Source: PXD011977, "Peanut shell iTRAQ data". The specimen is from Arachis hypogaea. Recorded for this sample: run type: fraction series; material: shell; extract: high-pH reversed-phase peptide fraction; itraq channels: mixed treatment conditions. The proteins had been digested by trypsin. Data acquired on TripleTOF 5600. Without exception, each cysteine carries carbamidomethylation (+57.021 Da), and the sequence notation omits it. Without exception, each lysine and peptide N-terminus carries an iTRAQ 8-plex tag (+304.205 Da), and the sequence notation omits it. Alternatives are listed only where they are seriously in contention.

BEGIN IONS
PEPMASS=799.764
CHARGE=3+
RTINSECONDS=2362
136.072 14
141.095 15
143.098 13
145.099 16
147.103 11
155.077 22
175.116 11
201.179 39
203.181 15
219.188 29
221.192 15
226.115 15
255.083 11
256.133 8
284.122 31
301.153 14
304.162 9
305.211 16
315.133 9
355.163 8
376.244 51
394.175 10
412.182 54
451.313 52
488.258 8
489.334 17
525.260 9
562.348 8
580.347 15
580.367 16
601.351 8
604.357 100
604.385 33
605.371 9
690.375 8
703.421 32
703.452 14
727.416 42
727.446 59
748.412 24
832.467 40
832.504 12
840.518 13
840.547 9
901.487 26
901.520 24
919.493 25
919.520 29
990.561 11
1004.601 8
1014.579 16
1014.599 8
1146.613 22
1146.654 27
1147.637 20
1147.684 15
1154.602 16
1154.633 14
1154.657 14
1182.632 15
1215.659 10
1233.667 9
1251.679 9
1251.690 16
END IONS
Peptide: ALDVESLNPGEQIFEK
Confidence in the match: 99%
Modified residues: only the fixed ones
Formula: C93[13C]14H173N25[15N]2O34
Theoretical neutral mass: 2396.3049 Da
Matched intensity: 47%
Bond coverage: 12 of 15
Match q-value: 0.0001
Protein: Phosphotransferase (Ahy_B05g074721, A0A444YZK1)
Location: 299-314
Taxon: Arachis hypogaea
Observed mass: 2396.270 Da
Residues the ladder does not order: L7-N8, G10-Q12
Annotation:
284.122,int PGE
305.211,whole tag
376.244,b1
412.182,int PGEQ
451.313,y1
489.334,b2
525.260,int PGEQI
562.348,y2-H2O
580.367,y2
604.357,b3
703.421,b4
727.416,y3
832.467,b5
840.518,y4
901.487,b6-H2O
919.493,b6
1014.579,b7-H2O
1146.613,b8
1154.633,y7
1233.667,y8-H2O
1251.690,y8